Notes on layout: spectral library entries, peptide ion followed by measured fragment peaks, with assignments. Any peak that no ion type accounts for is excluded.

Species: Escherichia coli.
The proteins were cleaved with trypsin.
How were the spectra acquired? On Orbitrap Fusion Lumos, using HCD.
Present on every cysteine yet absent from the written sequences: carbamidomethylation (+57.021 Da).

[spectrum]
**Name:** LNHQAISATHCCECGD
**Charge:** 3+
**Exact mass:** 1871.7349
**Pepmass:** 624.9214
mz	Abundance	Ion
173.056	9	y2-H2O+
191.067	79	y2+
351.098	41	y3+
365.193	16	b3+
493.255	13	b4+
564.291	16	b5+
618.920	12	precursor-H2O+++
619.250	17	precursor-NH3+++
677.375	12	b6+
697.312	32	b12++
697.812	34	b12++ M+1
761.833	57	b13++
762.333	68	b13++ M+1
841.848	100	b14++
861.854	9	b15-NH3++
870.360	37	b15++
Match probability: 0.99

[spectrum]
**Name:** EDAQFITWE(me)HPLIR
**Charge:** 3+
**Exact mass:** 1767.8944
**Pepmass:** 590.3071
mz	Abundance	Ion
175.119	7	y1+
200.104	13	int AQ
227.067	9	b2-H2O+
245.078	13	b2+
288.135	7	int TW
298.104	17	b3-H2O+
315.131	16	int DAQ
318.204	7	y5++
389.734	7	y6++
426.164	33	b4-H2O+
482.774	24	y7++
498.342	36	y4+
533.298	100	y8++
573.233	22	b5-H2O+
635.401	29	y5+
663.375	89	y10++
686.317	5	b6-H2O+
718.892	15	y11-NH3++
727.404	13	y11++
762.923	22	y12++
778.460	26	y6+
964.540	16	y7+
1065.588	26	y8+
Match probability: 0.90

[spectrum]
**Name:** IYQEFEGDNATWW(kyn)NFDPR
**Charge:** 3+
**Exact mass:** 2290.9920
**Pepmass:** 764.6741
mz	Abundance	Ion
159.092	20	imm W
175.119	9	y1+
249.161	15	a2+
258.109	6	int QE
272.173	100	y2+
277.156	6	b2+
387.200	12	y3+
405.215	6	b3+
512.737	8	y7++
534.269	8	y4+
648.313	27	y5+
758.673	8	precursor-H2O+++
759.003	15	precursor-NH3+++
810.371	10	b6+
838.388	32	y6+
982.417	9	b8+
1008.435	7	y16++
1024.469	30	y7+
1096.463	8	b9+
1125.517	16	y8+
1167.502	12	b10+
1250.539	7	b11-H2O+
1251.541	8	b11-H2O+ M+1
1268.547	10	b11+
Match probability: 0.90